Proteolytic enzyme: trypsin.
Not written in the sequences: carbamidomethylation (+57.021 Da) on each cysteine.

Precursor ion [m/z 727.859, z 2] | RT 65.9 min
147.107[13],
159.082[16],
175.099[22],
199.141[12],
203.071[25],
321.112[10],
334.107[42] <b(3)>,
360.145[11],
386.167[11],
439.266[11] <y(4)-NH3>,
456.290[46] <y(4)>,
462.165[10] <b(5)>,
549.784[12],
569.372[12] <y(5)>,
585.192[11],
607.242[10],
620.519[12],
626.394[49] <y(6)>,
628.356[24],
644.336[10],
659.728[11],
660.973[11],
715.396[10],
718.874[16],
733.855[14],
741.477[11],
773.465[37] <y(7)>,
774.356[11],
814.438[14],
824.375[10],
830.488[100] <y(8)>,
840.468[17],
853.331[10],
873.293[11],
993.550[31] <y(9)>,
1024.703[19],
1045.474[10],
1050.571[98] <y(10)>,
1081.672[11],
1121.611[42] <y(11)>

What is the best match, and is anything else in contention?
- SDMAGYGFGLPLAR: confident, 99%

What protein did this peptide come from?
Protein-serine/threonine kinase (TGME49_318560, A0A125YPJ8), residues 403 to 416.